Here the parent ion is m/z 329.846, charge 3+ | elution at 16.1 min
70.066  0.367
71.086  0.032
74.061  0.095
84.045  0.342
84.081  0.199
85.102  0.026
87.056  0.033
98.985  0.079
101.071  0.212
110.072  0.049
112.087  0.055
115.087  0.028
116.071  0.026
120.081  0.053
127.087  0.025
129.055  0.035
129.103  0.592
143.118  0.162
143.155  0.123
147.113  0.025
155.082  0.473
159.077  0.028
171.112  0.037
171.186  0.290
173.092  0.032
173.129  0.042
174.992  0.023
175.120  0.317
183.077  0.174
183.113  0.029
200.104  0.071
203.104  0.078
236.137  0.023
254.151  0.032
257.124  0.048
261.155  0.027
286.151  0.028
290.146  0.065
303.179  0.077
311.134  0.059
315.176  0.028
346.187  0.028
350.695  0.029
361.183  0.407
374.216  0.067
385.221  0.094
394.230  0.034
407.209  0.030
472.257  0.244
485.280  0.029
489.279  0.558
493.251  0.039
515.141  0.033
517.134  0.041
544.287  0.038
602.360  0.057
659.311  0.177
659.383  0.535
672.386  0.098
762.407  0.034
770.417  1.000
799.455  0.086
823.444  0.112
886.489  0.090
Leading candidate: EAQGIKADR [confident, 99%]
PTMs: none; Elemental formula: C40H70N14O15; Explained intensity: 57%; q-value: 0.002; Protein: Eukaryotic translation initiation factor 5B (EIF5B, O60841)
Fragment ions: 175.120 is y1 | 290.146 is y2 | 361.183 is y3 | 489.279 is y4 | 602.360 is y5 | 659.383 is y6 | 394.230 is y7++ | 407.209 is b8++ | 472.257 is y4-NH3 | 236.137 is y4-H2O++ | 770.417 is y7-NH3 | 385.221 is y7-H2O++ | 183.077 is b2-H2O | 311.134 is b3-H2O | 173.092 is a2 | 143.118 is int(GI-CO) | 171.112 is int(GI) | 200.104 is int(AQ) | 257.124 is int(AQG) | 84.045 is immonium E-H2O | 84.081 is immonium K-NH3 | 101.071 is immonium Q | 112.087 is immonium R-NH3

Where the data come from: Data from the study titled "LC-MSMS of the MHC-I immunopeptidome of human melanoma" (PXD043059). Species: Homo sapiens. Sample conditions: extract: MHC class I immunoprecipitated peptides. The peptides were not produced by a protease digestion step. Source instrument: orbitrap.